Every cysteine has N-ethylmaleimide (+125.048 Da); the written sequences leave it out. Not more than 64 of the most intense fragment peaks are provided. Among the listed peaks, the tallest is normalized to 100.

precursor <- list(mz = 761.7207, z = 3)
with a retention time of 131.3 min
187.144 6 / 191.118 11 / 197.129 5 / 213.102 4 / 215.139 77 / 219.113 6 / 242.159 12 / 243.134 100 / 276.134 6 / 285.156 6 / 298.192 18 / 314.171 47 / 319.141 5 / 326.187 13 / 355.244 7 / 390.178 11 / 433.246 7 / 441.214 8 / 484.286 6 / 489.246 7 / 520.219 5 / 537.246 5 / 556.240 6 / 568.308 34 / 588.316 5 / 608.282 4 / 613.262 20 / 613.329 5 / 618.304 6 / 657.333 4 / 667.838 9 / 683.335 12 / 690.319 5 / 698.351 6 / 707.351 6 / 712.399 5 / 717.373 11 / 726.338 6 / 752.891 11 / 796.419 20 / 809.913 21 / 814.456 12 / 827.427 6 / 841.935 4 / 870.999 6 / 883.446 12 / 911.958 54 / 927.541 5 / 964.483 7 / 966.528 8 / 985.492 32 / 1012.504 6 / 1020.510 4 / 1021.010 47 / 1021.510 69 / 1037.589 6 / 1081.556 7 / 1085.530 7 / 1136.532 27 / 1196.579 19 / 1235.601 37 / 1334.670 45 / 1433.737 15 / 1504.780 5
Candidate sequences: {"LEAFGFNAVVVDGHDVEELSK[+8.0142]": 0.99}
Modified residues: a heavy SILAC label on K21; Formula: C96[13C]6H155N23[15N]2O34; Calculated monoisotopic mass: 2282.1310 Da; Error: +4.0 ppm; Explained intensity: 72%; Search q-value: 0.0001; Source protein: transketolase (Tkt, Q9VHN7); Taxon: Drosophila melanogaster; Observed mass: 2282.140 Da; Residues the ladder does not order: S20-K21
Ion assignments:
| m/z | ion |
|---|---|
| 191.118 | int. AF-CO |
| 215.139 | a(2) |
| 219.113 | int. AF |
| 242.159 | y(2) |
| 243.134 | b(2) |
| 276.134 | int. AFG |
| 285.156 | int. NAV |
| 314.171 | b(3) |
| 319.141 | int. GFN |
| 355.244 | y(3) |
| 390.178 | int. GFNA |
| 484.286 | y(4) |
| 613.329 | y(5) |
| 618.304 | y(11)++ |
| 657.333 | y(18)+++ |
| 667.838 | y(12)++ |
| 712.399 | y(6) |
| 717.373 | y(13)++ |
| 752.891 | y(14)++ |
| 809.913 | y(15)++ |
| 827.427 | y(7) |
| 883.446 | y(16)++ |
| 911.958 | y(17)++ |
| 964.483 | y(8) |
| 985.492 | y(18)++ |
| 1021.010 | y(19)++ |
| 1021.510 | y(9) |
| 1085.530 | y(20)++ |
| 1136.532 | y(10) |
| 1235.601 | y(11) |
| 1334.670 | y(12) |
| 1433.737 | y(13) |
| 1504.780 | y(14) |

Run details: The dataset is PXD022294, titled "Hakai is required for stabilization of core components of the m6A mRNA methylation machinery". Origin (species): Drosophila melanogaster. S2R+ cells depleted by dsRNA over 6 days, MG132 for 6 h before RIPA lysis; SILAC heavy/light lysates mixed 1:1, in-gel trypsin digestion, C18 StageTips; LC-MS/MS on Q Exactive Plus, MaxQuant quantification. Experimental condition: strain: S2R+; material: cells; silac mix: Hakai knockdown (heavy) vs lacZ control knockdown (light), forward. The enzyme used for digestion was trypsin. Instrument: Q Exactive Plus, HCD.